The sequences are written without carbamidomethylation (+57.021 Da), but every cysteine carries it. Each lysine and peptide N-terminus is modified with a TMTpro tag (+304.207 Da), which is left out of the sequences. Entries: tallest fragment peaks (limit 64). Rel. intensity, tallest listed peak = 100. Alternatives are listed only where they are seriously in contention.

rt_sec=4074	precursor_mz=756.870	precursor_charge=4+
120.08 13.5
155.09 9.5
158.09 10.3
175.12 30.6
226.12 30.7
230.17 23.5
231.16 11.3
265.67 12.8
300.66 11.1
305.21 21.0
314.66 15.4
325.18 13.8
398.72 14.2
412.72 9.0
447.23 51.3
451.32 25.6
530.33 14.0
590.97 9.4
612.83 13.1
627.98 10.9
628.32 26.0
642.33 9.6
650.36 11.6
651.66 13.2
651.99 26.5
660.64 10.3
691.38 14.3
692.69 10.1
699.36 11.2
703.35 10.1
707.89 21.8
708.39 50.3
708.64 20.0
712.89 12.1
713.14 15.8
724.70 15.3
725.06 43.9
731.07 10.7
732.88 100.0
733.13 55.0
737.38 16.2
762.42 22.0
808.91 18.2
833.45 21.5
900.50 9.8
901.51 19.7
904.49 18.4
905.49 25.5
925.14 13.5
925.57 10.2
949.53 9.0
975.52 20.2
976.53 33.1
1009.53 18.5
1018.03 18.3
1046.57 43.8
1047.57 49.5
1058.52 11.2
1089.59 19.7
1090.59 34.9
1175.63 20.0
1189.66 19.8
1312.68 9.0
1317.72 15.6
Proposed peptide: RS(+79.97)PVS(+79.97)PQLQQQHQAAAAAFLQQR
Probability: 99%
Theoretical neutral mass: 3023.4817 Da | Share of listed intensity explained: 30% | Bonds covered: 10 of 22 | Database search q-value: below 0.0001 | Observed mass: 3023.451 Da | Order not fixed by the main ion series: P3-V4, S5-Q13, F19-Q22
Ions assigned: 447.23 b_5-H3PO4 2+ | 1047.57 y_10 isotope | 1046.57 y_10 | 175.12 y_1 | 628.32 b_2 | 762.42 y_6 | 833.45 y_7 | 305.21 cleaved tag | 975.52 y_9 | 904.49 y_8 | 314.66 b_2 2+ | 691.38 y_5 | 530.33 b_2-H3PO4 | 120.08 imm F | 265.67 b_2-H3PO4 2+ | 231.16 b_1 2+ | 158.09 y_1-NH3 | 412.72 b_4 2+

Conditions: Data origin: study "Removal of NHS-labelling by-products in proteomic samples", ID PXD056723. The study's record names Homo sapiens and Bos taurus. Experimental condition: strain: Expi293; material: cell line tryptic peptides; treatment: pooled quench conditions; extract: phosphopeptide enriched (Zr IMAC); pooled channels: Tris, hydroxylamine, methylamine quench. Digestion of the proteins employed trypsin. The fragmentation method was HCD, and the measurements were made on Orbitrap Ascend.